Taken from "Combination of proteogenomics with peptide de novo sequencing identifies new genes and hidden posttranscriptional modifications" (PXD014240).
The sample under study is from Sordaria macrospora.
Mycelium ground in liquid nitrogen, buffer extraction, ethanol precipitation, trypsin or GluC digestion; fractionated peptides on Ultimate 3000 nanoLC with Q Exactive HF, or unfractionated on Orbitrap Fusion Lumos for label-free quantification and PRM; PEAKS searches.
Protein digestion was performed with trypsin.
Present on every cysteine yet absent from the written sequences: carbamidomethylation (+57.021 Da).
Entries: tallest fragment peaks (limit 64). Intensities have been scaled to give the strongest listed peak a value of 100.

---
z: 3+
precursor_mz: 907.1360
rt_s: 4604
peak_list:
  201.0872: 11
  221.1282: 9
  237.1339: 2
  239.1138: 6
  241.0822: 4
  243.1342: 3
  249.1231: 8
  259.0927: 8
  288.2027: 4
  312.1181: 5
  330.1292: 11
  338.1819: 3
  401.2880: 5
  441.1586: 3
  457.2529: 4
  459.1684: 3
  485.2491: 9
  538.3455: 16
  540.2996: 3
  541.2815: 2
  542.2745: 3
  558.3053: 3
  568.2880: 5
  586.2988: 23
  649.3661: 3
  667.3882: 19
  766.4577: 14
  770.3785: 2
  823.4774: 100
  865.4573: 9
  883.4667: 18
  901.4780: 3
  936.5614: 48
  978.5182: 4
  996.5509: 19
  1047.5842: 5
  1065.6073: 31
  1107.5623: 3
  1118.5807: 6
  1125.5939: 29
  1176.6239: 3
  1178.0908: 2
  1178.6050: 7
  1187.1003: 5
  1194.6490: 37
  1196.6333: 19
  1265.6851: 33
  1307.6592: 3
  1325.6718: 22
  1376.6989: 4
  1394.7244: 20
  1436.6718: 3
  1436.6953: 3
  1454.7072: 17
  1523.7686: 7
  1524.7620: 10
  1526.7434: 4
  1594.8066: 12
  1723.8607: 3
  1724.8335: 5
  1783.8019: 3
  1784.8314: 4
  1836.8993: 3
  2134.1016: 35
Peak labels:
201.0872	EA internal
221.1282	a2
237.1339	VH internal
239.1138	HT internal
241.0822	EE-H2O internal
243.1342	IE internal
249.1231	b2
259.0927	EE internal
288.2027	y2
312.1181	EAE-H2O internal
330.1292	EAE internal
338.1819	VHT internal
401.2880	y3
457.2529	a4
459.1684	EAEE internal
485.2491	b4
538.3455	y4
540.2996	PSIIE internal
558.3053	a5
568.2880	b5-H2O
586.2988	b5
667.3882	y5
766.4577	y6
770.3785	b7
823.4774	y7
865.4573	b8-H2O
883.4667	b8
936.5614	y8
996.5509	b9
1047.5842	y9-H2O
1065.6073	y9
1125.5939	b10
1178.0908	y21-NH3²⁺
1194.6490	y10
1196.6333	b11
1265.6851	y11
1307.6592	b12-H2O
1325.6718	b12
1394.7244	y12
1436.6953	b13-H2O
1454.7072	b13
1523.7686	y13
1524.7620	y13 iso1
1594.8066	y14
1723.8607	y15
2134.1016	y19
Potential peptides: {"TFVHTPSIIEAEEAEEIGVEHLLR": "99%"}
Error: -0.1 ppm; Share of listed intensity explained: 91%; Source protein: MPN domain-containing protein (SMACR_02307, A0A8S9A0N4); Location: 162-185; Residues whose order the peaks leave open: T1-F2, V3-H4, P6-S7, L23-R24